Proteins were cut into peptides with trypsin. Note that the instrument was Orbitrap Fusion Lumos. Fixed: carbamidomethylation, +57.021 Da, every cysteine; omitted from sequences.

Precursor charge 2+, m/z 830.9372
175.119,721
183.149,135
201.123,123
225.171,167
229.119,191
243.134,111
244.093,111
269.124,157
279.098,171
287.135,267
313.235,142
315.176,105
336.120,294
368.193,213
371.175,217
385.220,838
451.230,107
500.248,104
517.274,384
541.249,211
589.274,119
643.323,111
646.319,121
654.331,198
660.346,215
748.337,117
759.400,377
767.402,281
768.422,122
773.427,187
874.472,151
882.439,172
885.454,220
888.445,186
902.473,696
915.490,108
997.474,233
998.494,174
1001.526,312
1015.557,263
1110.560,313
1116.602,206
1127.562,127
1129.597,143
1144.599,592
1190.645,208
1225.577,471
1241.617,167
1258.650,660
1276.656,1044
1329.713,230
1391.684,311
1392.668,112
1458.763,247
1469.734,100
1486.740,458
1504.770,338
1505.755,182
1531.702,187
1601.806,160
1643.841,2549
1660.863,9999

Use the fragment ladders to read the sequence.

Precursor at m/z 830.9372 and 2+, hence neutral mass 1659.860 Da.

The y series is read from the C-terminus and starts from water plus a proton (19.018):
y1 175.119: +156.101 = R
y? 517.274: +342.155 = an unread stretch
y? 646.319: +129.045 = E
y? 759.400: +113.081 = L/I
y? 888.445: +129.045 = E
y? 1001.526: +113.081 = L/I
y? 1129.597: +128.071 = Q
y? 1276.656: +147.059 = F
y? 1391.684: +115.028 = D
y? 1504.770: +113.086 = L/I
Last y -> MH+ (whole peptide): 156.10 = R

Stepping through the b ions from the N-terminus, beginning from a proton (1.007):
b? 385.220: +384.213 = an unread stretch
b? 660.346: +275.126 = perhaps F + Q, or K + M(+15.99) (order unknown)
b? 773.427: +113.081 = L/I
b? 902.473: +129.046 = E
b? 1015.557: +113.084 = L/I
b? 1144.599: +129.042 = E
b? 1258.650: +114.051 = N
From the last b ion up to MH+ less water: 384.21 = an unread stretch

Joining the ladders at b 1258.650 and y 175.119: 228.11 = perhaps D + L/I, or E + V, or M + P, or N + N (order unknown)

Reading, N- to C-terminus: RLDFQLELEN[gap 228.11]R (unresolved stretches are given as masses). Any L could be I.

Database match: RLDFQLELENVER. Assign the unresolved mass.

VE accounts for the 228.11 gap (calc. 228.111).
The peptide's calculated mass is 1659.858 Da.

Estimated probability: 99%
Ion assignments:
- 175.119: y1
- 287.135: y2-NH3
- 368.193: b3-NH3
- 385.220: b3
- 500.248: y4-NH3
- 517.274: y4
- 643.323: b5-NH3
- 646.319: y5
- 660.346: b5
- 759.400: y6
- 773.427: b6
- 885.454: b7-NH3
- 888.445: y7
- 902.473: b7
- 1001.526: y8
- 1015.557: b8
- 1116.602: a9
- 1127.562: b9-NH3
- 1129.597: y9
- 1144.599: b9
- 1241.617: b10-NH3
- 1258.650: b10
- 1276.656: y10
- 1391.684: y11
- 1458.763: a12
- 1469.734: b12-NH3
- 1486.740: b12
- 1504.770: y12
- 1660.863: prec